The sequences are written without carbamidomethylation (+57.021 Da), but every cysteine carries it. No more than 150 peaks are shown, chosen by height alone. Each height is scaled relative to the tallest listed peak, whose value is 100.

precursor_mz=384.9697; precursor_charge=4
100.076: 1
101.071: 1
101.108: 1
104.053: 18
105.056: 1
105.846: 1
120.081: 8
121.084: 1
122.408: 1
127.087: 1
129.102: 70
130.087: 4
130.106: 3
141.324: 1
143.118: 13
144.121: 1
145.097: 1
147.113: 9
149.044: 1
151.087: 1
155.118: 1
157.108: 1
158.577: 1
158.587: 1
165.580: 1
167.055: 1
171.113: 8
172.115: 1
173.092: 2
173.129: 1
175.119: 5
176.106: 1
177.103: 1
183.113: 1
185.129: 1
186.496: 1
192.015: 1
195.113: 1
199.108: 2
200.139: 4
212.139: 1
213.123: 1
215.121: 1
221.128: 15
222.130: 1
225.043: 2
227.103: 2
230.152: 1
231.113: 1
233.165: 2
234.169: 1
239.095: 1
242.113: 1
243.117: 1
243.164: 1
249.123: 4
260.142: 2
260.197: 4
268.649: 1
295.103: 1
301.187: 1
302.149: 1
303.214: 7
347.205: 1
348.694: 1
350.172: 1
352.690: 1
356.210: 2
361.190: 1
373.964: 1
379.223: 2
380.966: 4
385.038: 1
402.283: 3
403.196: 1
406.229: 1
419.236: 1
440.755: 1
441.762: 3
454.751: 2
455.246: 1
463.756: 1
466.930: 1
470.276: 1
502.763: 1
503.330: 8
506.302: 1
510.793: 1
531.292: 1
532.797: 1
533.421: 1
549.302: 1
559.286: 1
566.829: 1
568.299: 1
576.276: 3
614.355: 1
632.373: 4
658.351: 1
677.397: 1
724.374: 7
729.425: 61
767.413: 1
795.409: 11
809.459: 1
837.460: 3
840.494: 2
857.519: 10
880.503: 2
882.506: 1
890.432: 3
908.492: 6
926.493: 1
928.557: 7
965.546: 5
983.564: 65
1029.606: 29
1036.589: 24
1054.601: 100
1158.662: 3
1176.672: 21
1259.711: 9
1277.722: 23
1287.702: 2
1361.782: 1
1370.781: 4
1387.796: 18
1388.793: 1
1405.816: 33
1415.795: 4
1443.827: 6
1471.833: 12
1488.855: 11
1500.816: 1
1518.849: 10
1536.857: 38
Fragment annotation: immonium K (101.108), immonium M (104.053), immonium M 13C (105.056), immonium F (120.081), immonium F 13C (121.084), y1-H2O (157.108), y1 (175.119), b2-NH3 (243.117), y4-H2O++ (243.164), b2 (260.142), internal-TAK (301.187), y2 (303.214), internal-TFT (350.172), y6-H2O++ (356.210), b3 (361.190), y3 (402.283), y4 (503.330), y9-H2O++ (506.302), b10-H2O++ (559.286), b10++ (568.299), y5 (632.373), y6 (729.425), y7-NH3 (840.494), y7 (857.519), y8 (928.557), y9 (1029.606), y10-H2O (1158.662), y10 (1176.672), y11-H2O (1259.711), y11 (1277.722), y12-H2O (1387.796), y12-H2O 13C (1388.793), y12 (1405.816), p (1536.857)
Sequence: MKTFTAKPETVKR
Assignment confidence: 99%
Other possibilities: nothing close
Chemical formula: C68H117N19O19S
Explained intensity: 40%
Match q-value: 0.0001
Species: Escherichia coli

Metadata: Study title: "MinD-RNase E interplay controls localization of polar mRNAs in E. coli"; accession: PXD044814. Organism(s): Escherichia coli. The study asks which proteins localize E. coli mRNAs to the cell poles. Polar transcripts tagged with MS2 binding sites, or an untagged binding-site control, were expressed in a minicell-producing strain. Proteins bound to MS2-GFP were pulled down from purified minicells with anti-GFP and identified by LC-MS/MS. Cleaved with trypsin. The mass spectrometer was Q Exactive Plus. Fragments with a clear isotope pattern were recalculated as singly charged ions.